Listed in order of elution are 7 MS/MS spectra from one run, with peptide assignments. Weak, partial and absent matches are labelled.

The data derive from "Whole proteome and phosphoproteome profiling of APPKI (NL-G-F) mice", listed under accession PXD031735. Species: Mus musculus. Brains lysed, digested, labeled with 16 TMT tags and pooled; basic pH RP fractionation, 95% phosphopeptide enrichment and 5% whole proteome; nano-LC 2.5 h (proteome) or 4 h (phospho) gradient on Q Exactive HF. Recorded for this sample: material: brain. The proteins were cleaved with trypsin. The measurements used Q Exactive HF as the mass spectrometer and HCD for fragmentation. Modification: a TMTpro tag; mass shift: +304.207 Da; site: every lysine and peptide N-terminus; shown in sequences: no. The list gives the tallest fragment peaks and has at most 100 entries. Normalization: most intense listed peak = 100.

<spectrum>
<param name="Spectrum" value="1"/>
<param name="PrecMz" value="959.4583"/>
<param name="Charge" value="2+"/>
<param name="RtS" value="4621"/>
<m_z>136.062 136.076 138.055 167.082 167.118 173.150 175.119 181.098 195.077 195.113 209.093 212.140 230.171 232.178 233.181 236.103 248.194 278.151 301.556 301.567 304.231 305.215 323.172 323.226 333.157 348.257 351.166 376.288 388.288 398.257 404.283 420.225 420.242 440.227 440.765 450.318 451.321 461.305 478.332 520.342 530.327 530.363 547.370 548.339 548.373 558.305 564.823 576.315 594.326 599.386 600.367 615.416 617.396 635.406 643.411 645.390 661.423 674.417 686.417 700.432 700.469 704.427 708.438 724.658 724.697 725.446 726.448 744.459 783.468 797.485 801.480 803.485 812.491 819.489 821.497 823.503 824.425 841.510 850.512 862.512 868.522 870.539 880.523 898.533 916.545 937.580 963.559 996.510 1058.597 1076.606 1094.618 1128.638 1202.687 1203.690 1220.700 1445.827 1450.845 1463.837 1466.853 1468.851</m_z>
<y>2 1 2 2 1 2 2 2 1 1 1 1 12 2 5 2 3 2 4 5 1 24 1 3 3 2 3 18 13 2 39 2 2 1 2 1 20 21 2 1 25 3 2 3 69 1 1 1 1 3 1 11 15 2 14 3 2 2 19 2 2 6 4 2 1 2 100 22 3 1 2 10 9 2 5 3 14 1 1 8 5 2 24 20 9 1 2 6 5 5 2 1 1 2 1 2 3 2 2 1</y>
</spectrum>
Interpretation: VGS[Phospho]LT[Phospho]PPSS[Phospho]PK 0.65; or VGS[Phospho]LT[Phospho]PPS[Phospho]SPK 0.30
Matched peaks under the best match: 305.215 -> whole tag | 376.288 -> a1 | 404.283 -> b1 | 451.321 -> y1 | 461.305 -> b2 | 530.327 -> b3-H3PO4 | 530.363 -> y2-H2O | 548.373 -> y2 | 617.396 -> y3-H3PO4 | 643.411 -> b4-H3PO4 | 704.427 -> y4-H3PO4 | 801.480 -> y5-H3PO4 | 824.425 -> b5-H3PO4 | 898.533 -> y6-H3PO4 | 996.510 -> y6

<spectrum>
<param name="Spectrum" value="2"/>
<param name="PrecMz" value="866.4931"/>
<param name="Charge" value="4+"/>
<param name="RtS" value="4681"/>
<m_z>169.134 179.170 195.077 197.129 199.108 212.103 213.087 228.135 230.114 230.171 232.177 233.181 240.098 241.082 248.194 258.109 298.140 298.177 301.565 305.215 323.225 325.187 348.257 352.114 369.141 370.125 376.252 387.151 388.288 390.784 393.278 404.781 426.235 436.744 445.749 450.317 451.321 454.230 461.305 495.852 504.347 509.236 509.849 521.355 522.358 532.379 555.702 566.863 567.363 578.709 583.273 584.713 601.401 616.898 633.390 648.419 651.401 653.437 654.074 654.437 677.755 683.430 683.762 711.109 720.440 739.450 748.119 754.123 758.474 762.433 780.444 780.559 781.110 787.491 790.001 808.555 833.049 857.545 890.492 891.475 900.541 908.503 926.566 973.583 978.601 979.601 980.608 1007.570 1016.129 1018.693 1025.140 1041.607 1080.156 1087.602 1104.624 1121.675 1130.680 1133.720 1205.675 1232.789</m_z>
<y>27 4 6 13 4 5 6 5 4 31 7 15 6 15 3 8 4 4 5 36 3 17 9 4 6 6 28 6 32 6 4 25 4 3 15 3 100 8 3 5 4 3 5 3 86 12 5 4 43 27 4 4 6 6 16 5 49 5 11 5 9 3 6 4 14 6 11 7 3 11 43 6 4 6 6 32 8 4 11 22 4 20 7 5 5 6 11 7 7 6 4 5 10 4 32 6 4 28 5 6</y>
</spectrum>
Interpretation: AKPLDVKS[Phospho]PEAQTPVQEEAK isolated at M+1 0.99
PTMs: phosphorylation on S8; Theoretical neutral mass: 3460.9325 Da; Matched intensity: 71%; Residues the ladder does not order: P3-L4, S8-Q12
Matched peaks: 169.134 -> int(PV-CO) | 197.129 -> int(PV) | 199.108 -> int(TP) | 212.103 -> int(QT-H2O) | 228.135 -> int(VQ) | 230.114 -> int(QT) | 240.098 -> int(QE-H2O) | 258.109 -> int(QE) | 298.140 -> int(PEA) | 298.177 -> int(TPV) | 305.215 -> whole tag | 325.187 -> int(PVQ) | 348.257 -> a1 | 369.141 -> int(QEE-H2O) | 376.252 -> b1 | 387.151 -> int(QEE) | 404.781 -> b2++ | 426.235 -> int(QTPV) | 445.749 -> y5-H2O++ | 451.321 -> y1 | 454.230 -> int(PVQE) | 504.347 -> y2-H2O | 509.849 -> b4++ | 522.358 -> y2 | 532.379 -> int(VK) | 555.702 -> b7+++ | 567.363 -> b5++ | 583.273 -> int(PVQEE) | 616.898 -> b6++ | 633.390 -> y3-H2O | 651.401 -> y3 | 758.474 -> int(KPLD) | 762.433 -> y4-H2O | 780.444 -> y4 | 780.559 -> a2 | 808.555 -> b2 | 833.049 -> b7++ | 857.545 -> int(PLDVK) | 890.492 -> y5-H2O | 891.475 -> y5-NH3 | 908.503 -> y5 | 980.608 -> b10-H3PO4++ | 1007.570 -> y6 | 1016.129 -> b11-H3PO4++ | 1018.693 -> b4 | 1080.156 -> b12-H3PO4++ | 1087.602 -> y7-NH3 | 1104.624 -> y7 | 1130.680 -> b13-H3PO4++ | 1133.720 -> b5 | 1205.675 -> y8 | 1232.789 -> b6

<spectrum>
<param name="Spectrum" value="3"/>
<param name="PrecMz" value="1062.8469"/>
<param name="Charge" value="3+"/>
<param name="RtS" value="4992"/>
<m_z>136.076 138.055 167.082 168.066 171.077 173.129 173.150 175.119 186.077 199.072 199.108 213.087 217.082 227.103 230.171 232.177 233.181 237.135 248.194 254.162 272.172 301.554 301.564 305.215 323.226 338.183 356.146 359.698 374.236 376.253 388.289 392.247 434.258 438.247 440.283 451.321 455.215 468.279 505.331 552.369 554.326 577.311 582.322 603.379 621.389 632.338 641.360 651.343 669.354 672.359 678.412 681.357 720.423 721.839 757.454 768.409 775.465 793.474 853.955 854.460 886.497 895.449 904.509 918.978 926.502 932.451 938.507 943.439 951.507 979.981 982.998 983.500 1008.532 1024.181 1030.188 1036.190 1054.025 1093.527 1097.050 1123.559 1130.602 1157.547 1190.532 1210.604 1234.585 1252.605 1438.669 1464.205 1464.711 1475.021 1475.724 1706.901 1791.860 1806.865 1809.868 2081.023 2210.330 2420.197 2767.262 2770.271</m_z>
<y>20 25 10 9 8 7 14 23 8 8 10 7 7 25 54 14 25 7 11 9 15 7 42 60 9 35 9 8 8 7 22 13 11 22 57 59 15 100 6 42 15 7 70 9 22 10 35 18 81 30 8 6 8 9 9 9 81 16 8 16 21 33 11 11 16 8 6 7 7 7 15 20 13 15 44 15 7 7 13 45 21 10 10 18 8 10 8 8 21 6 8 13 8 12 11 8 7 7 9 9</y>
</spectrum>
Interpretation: YNSPELDEEGYSIRPEEPGS[Phospho]TK isolated at M+1 0.95
PTMs: phosphorylation on S20; Theoretical neutral mass: 3184.5099 Da; Matched intensity: 53%; Residues the ladder does not order: P4-E5, E9-G10, Y11-S20
Matched peaks: 136.076 -> immonium Y | 199.108 -> int(PE-CO) | 227.103 -> int(PE) | 254.162 -> int(RP) | 305.215 -> whole tag | 356.146 -> int(PEE) | 440.283 -> a1 | 451.321 -> y1 | 455.215 -> int(PELD) | 468.279 -> b1 | 552.369 -> y2 | 554.326 -> a2 | 582.322 -> b2 | 621.389 -> y3-H3PO4 | 641.360 -> a3 | 651.343 -> b3-H2O | 669.354 -> b3 | 678.412 -> y4-H3PO4 | 775.465 -> y5-H3PO4 | 853.955 -> y13-H3PO4++ | 854.460 -> y13-H3PO4++ M+1 | 895.449 -> b5 | 904.509 -> y6-H3PO4 | 982.998 -> y15-H3PO4++ | 983.500 -> y15-H3PO4++ M+1 | 1008.532 -> b6 | 1097.050 -> y17-H3PO4++ | 1123.559 -> b7 | 1130.602 -> y8-H3PO4 | 1234.585 -> b8-H2O | 1252.605 -> b8 | 1438.669 -> b10 | 1706.901 -> y13-H3PO4

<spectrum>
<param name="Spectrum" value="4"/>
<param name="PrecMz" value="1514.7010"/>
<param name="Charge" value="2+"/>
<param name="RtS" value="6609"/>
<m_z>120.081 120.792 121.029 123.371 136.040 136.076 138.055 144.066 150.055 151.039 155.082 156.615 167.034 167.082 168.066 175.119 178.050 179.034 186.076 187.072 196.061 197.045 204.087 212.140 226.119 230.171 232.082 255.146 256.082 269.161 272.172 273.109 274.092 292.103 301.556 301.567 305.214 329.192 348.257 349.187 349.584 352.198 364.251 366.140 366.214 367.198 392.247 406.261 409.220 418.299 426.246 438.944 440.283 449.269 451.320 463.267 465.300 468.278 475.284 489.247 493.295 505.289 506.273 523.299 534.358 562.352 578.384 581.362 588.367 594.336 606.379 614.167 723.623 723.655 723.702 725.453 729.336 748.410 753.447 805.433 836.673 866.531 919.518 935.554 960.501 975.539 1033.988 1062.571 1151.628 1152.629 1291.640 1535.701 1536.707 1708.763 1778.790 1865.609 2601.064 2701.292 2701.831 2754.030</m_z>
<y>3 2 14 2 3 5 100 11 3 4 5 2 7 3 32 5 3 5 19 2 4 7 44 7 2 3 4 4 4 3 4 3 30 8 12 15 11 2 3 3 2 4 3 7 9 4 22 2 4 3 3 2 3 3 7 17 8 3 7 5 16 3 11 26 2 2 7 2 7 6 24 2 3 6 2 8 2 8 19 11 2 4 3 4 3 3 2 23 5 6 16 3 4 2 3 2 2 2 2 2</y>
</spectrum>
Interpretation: STLFLS[Phospho]TDAGDEDGGDSGLGPGAPPGPR isolated at M+1 0.70; or STLFLST[Phospho]DAGDEDGGDSGLGPGAPPGPR isolated at M+1 0.30
Matched peaks under the best match: 120.081 -> immonium F | 175.119 -> y1 | 226.119 -> int(PGA) | 255.146 -> y2-NH3 | 272.172 -> y2 | 305.214 -> whole tag | 329.192 -> y3 | 349.187 -> int(PPGP) | 364.251 -> a1 | 392.247 -> b1 | 409.220 -> y4-NH3 | 426.246 -> y4 | 465.300 -> a2 | 475.284 -> b2-H2O | 493.295 -> b2 | 506.273 -> y5-NH3 | 523.299 -> y5 | 578.384 -> a3 | 588.367 -> b3-H2O | 594.336 -> y6 | 606.379 -> b3 | 725.453 -> a4 | 748.410 -> y8 | 753.447 -> b4 | 805.433 -> y9 | 866.531 -> b5 | 935.554 -> b6-H3PO4 | 975.539 -> y11 | 1062.571 -> y12 | 1151.628 -> b8-H3PO4 | 1152.629 -> b8-H3PO4 M+1 | 1291.640 -> y15 | 1535.701 -> y17 | 1536.707 -> y17 M+1 | 1778.790 -> y20

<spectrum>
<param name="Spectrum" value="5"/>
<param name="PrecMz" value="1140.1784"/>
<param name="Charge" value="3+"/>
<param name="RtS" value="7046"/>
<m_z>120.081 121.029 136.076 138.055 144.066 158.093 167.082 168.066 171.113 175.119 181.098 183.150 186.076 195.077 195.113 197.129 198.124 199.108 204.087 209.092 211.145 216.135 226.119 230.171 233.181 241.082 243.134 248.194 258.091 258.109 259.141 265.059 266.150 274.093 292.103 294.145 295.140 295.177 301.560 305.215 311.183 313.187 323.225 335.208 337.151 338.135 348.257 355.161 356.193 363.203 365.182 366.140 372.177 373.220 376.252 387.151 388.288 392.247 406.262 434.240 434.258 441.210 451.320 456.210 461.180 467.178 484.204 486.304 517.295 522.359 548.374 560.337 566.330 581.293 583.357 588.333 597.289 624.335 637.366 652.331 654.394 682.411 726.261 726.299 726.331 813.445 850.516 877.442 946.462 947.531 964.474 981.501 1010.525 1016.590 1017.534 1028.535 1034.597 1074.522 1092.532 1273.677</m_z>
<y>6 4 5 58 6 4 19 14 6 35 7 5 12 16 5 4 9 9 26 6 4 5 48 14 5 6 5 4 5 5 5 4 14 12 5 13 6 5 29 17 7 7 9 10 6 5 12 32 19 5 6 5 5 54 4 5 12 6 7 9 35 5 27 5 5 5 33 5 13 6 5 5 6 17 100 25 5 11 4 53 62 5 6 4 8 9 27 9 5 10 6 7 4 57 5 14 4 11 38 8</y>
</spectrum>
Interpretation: EM[Oxidation]APQSQPQEELEMGS[Phospho]MPS[Phospho]PVAPLPTR isolated at M+1 0.98
PTMs: oxidation on M2, phosphorylation on S16 and phosphorylation on S19; Theoretical neutral mass: 3416.5065 Da; Matched intensity: 63%; Residues the ladder does not order: P4-Q5, P8-S19, P20-V21, P25-T26
Matched peaks: 158.093 -> y1-NH3 | 171.113 -> int(VA) | 175.119 -> y1 | 181.098 -> int(PT-H2O) | 183.150 -> int(PL-CO) | 197.129 -> int(PV) | 198.124 -> int(PQ-CO) | 199.108 -> int(PT) | 211.145 -> int(PL) | 226.119 -> int(PQ) | 243.134 -> int(EL) | 258.109 -> int(QE) | 259.141 -> y2-NH3 | 265.059 -> int(PS[Phospho]) | 305.215 -> whole tag | 337.151 -> int(PQE-H2O) | 355.161 -> int(PQE) | 356.193 -> y3-NH3 | 372.177 -> int(EEL) | 373.220 -> y3 | 387.151 -> int(QEE) | 406.262 -> a1 | 434.258 -> b1 | 441.210 -> int(PQSQ) | 461.180 -> int(PS[Phospho]PV) | 484.204 -> int(PQEE) | 486.304 -> y4 | 517.295 -> b2-CH4SO | 566.330 -> y5-NH3 | 581.293 -> b2 | 583.357 -> y5 | 588.333 -> b3-CH4SO | 597.289 -> int(PQEEL) | 624.335 -> a3 | 637.366 -> y6-NH3 | 652.331 -> b3 | 654.394 -> y6 | 726.331 -> int(PQEELE) | 813.445 -> b5-CH4SO | 850.516 -> y8 | 877.442 -> b5 | 946.462 -> b6-H2O | 964.474 -> b6 | 1016.590 -> y10-H3PO4 | 1028.535 -> b7-CH4SO | 1074.522 -> b7-H2O | 1092.532 -> b7

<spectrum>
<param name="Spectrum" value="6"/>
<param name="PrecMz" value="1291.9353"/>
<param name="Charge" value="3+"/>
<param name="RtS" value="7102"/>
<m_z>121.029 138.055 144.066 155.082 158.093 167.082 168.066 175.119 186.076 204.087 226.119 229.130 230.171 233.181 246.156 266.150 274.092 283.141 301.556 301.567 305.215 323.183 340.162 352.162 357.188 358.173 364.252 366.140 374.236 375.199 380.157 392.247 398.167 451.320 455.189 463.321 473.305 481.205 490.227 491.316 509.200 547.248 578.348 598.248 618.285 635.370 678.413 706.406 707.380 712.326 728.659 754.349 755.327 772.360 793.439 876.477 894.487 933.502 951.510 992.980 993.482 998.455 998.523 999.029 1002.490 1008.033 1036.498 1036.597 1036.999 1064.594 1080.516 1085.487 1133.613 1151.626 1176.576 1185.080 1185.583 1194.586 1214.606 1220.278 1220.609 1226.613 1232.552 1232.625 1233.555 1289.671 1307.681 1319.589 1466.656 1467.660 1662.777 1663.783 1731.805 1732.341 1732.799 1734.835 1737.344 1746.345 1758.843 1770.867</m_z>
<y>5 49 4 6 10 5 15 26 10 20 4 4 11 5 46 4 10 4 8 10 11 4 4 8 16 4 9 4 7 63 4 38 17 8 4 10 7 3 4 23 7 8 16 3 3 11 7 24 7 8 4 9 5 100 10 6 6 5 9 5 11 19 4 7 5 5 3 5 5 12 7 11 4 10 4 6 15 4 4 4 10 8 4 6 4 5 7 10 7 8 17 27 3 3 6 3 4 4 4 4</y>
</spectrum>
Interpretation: SVSGASTGLSSS[Phospho]PLSSPRS[Phospho]PVFSFSPEPGAGDEAR isolated at M+2 0.80; or SVSGASTGLSS[Phospho]SPLSSPRS[Phospho]PVFSFSPEPGAGDEAR isolated at M+2 0.05; or SVSGASTGLSSS[Phospho]PLSS[Phospho]PRSPVFSFSPEPGAGDEAR isolated at M+2 0.05
Matched peaks under the best match: 155.082 -> int(PG) | 158.093 -> y1-NH3 | 175.119 -> y1 | 226.119 -> int(PGA) | 229.130 -> y2-NH3 | 246.156 -> y2 | 283.141 -> int(PGAG) | 305.215 -> whole tag | 357.188 -> y3-H2O | 358.173 -> y3-NH3 | 364.252 -> a1 | 375.199 -> y3 | 392.247 -> b1 | 398.167 -> int(PGAGD) | 463.321 -> a2 | 473.305 -> b2-H2O | 490.227 -> y4 | 491.316 -> b2 | 547.248 -> y5 | 578.348 -> b3 | 618.285 -> y6 | 635.370 -> b4 | 678.413 -> a5 | 706.406 -> b5 | 754.349 -> y8-H2O | 755.327 -> y8-NH3 | 772.360 -> y8 | 793.439 -> b6 | 876.477 -> b7-H2O | 894.487 -> b7 | 933.502 -> b8-H2O | 951.510 -> b8 | 992.980 -> y19-H3PO4++ | 993.482 -> y19-H3PO4++ M+1 | 998.455 -> y10 | 1036.498 -> y20-H3PO4++ | 1036.597 -> a9 | 1036.999 -> y20-H3PO4++ M+1 | 1064.594 -> b9 | 1085.487 -> y11 | 1133.613 -> b10-H2O | 1151.626 -> b10 | 1185.080 -> y23-H3PO4++ | 1185.583 -> y23-H3PO4++ M+1 | 1232.552 -> y12 | 1233.555 -> y12 M+1 | 1307.681 -> b12-H3PO4 | 1319.589 -> y13 | 1466.656 -> y14 | 1467.660 -> y14 M+1 | 1662.777 -> y16 | 1663.783 -> y16 M+1 | 1731.805 -> y17-H3PO4 | 1732.799 -> y17-H3PO4 M+1

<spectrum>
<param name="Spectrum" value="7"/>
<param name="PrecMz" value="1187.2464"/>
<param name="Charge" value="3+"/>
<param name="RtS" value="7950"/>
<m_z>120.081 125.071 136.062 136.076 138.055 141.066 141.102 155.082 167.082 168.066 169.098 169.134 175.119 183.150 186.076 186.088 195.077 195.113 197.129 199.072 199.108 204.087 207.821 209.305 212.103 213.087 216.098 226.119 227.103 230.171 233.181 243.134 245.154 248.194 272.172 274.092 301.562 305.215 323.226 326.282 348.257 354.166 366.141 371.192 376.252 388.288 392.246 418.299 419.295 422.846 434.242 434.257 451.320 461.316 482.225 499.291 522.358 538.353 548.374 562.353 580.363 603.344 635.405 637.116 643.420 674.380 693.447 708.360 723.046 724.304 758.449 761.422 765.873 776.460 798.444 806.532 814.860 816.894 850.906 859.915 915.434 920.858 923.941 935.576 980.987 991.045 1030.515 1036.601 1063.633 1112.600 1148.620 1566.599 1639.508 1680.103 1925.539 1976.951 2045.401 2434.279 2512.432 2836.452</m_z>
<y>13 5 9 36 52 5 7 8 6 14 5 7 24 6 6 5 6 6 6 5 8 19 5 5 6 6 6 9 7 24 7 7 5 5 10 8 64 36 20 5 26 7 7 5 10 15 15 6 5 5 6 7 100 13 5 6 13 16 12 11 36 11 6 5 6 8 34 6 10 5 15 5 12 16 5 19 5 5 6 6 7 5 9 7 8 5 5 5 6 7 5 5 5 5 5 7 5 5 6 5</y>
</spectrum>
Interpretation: RLS[Phospho]N[Deamidated]GSIDSTDDT[Phospho]SQIVELQELLEK 0.50; or RLSNGSIDS[Phospho]TDDTS[Phospho]QIVELQELLEK isolated at M+1 0.05; or RLSNGSIDST[Phospho]DDTS[Phospho]QIVELQELLEK isolated at M+1 0.05; or RLSNGSIDS[Phospho]TDDT[Phospho]SQIVELQELLEK isolated at M+1 0.05
Matched peaks under the best match: 305.215 -> whole tag | 371.192 -> int(ELQ) | 451.320 -> y1 | 461.316 -> b1 | 562.353 -> y2-H2O | 580.363 -> y2 | 643.420 -> b3-H3PO4 | 693.447 -> y3 | 758.449 -> b4-H3PO4 | 806.532 -> y4 | 814.860 -> b12-H2O++ | 935.576 -> y5 | 1063.633 -> y6